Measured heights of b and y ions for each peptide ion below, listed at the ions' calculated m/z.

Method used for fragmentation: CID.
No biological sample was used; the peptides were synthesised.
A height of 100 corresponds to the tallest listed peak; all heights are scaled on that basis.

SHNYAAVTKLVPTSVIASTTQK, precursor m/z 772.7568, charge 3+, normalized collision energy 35
225.098 3 b2
339.141 5 b3
376.219 2 y3
424.248 2 y8++
477.267 7 y4
486.749 4 b9++
502.204 5 b4
543.291 32 b10++
564.299 9 y5
566.814 35 y11++
573.242 6 b5
592.825 76 b11++
616.348 5 y12++
635.336 11 y6
641.351 9 b12++
644.279 9 b6
672.890 3 y13++
691.875 5 b13++
735.391 8 b14++
736.938 13 y14++
743.347 21 b7
748.420 23 y7
784.925 7 b15++
787.462 3 y15++
836.996 4 y16++
841.467 12 b16++
844.395 11 b8
847.488 7 y8
872.514 8 y17++
876.986 17 b17++
908.033 15 y18++
920.502 8 b18++
934.520 8 y9
971.026 1 b19++
972.490 5 b9
989.565 19 y19++
1021.549 1 b20++
1035.568 6 y10
1046.586 51 y20++
1085.574 9 b10
1115.115 4 y21++
1132.621 100 y11
1184.642 29 b11
1231.689 7 y12
1344.773 3 y13

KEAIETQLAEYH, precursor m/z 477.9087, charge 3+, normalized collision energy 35
156.077 2 y1
260.114 6 y4++
286.158 1 b5++
316.656 22 y5++
319.140 9 y2
329.182 2 b3
336.682 8 b6++
380.685 8 y6++
400.711 28 b7++
431.209 14 y7++
442.266 12 b4
448.183 39 y3
457.253 49 b8++
492.772 16 b9++
495.730 4 y8++
519.220 100 y4
552.272 1 y9++
557.293 6 b10++
571.309 21 b5
632.304 56 y5
638.825 2 b11++
652.312 3 y11++
672.356 9 b6
760.362 4 y6
800.415 29 b7
913.499 2 b8

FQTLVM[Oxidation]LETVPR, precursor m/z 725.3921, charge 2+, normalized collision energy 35
272.172 75 y2
276.134 27 b2
357.711 4 y6++
371.240 33 y3
377.182 10 b3
431.229 6 y7++
472.288 70 y4
480.763 8 y8++
490.266 17 b4
537.305 8 y9++
587.829 26 y10++
589.334 27 b5
601.330 48 y5
651.858 50 y11++
714.414 35 y6
736.370 15 b6
849.454 26 b7
861.450 82 y7
960.518 86 y8
978.496 70 b8
1073.602 36 y9
1079.544 25 b9
1174.650 100 y10
1178.613 73 b10
1275.665 2 b11
1302.709 2 y11

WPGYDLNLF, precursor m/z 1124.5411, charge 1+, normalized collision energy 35
341.161 4 b3
393.213 1 y3
504.224 14 b4
506.297 3 y4
619.251 56 b5
621.324 1 y5
732.335 32 b6
784.388 10 y6
841.409 3 y7
846.378 40 b7
938.462 61 y8
959.462 100 b8